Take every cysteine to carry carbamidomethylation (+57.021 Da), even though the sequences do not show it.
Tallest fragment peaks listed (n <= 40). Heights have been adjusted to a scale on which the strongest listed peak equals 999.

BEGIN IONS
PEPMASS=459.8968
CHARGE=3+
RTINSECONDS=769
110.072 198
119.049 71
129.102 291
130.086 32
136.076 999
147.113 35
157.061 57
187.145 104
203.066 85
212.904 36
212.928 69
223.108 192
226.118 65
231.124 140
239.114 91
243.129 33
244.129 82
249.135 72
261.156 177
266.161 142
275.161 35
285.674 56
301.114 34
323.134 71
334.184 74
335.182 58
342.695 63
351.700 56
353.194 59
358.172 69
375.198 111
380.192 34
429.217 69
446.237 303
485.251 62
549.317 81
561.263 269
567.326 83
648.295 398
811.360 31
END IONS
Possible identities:
  KHTLSYSDANNK [99%]
Elemental formula: C58H92N18O21
Cleavages seen: 8 of 11
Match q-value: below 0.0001
Protein match: succinate dehydrogenase (DPMN_021450, A0A9D4NM66)
Precursor neutral mass: 1376.669 Da
Residues whose order the peaks leave open: K1-H2, T3-S5
Annotated peaks: 110.072 (imm. H); 129.102 (y1-H2O); 130.086 (y1-NH3); 136.076 (imm. Y); 147.113 (y1); 203.066 (internal SD); 239.114 (internal HT); 244.129 (y2-NH3); 249.135 (b2-NH3); 261.156 (y2); 266.161 (b2); 275.161 (b5-H2O 2+); 301.114 (internal DAN); 358.172 (y3-NH3); 375.198 (y3); 446.237 (y4); 549.317 (b5-H2O); 561.263 (y5); 567.326 (b5); 648.295 (y6); 811.360 (y7)

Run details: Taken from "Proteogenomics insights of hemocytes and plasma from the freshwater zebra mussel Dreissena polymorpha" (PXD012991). Taxon: Dreissena polymorpha. The proteins were cleaved with trypsin. Recorded on Q Exactive.